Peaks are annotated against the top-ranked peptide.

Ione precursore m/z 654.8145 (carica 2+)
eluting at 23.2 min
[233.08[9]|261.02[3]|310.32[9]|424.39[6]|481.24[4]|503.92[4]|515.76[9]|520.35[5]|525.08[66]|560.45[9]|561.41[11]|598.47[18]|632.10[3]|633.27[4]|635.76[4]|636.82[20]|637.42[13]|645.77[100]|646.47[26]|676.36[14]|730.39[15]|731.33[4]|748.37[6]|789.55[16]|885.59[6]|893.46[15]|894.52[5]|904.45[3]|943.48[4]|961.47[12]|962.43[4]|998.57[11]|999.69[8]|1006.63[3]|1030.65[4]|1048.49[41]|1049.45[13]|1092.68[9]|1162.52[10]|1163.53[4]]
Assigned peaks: p-H2O^2 at 645.77, y9^2 at 525.08, y9 at 1048.49, y10^2 at 598.47, y6 at 789.55, b7-H2O at 730.39, y5 at 676.36, y9 M+1 at 1049.45, y8 at 961.47, y4 at 561.41, b10 at 1162.52, a2 at 233.08, y2 at 310.32, b7 at 748.37, y3 at 424.39, b8 at 885.59, b5 at 520.35, y8 M+1 at 962.43, y8^2 at 481.24, y9-H2O at 1030.65, b10 M+1 at 1163.53, b7-H2O M+1 at 731.33, b6 at 633.27, y8-H2O at 943.48, y7 at 904.45
Proposed peptide: LFSGDIDHNYK [secure, 99%]
Molecular formula: C59H85N15O19 | Error: -0.1 ppm | Cleavages seen: 10 of 10 | Measured neutral mass: 1307.614 Da

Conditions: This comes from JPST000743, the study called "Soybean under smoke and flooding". Conditions of this sample: organism: Glycine max. Enzyme: trypsin. The instrument was LTQ Orbitrap. Expect fragment mass errors of up to 0.5 m/z.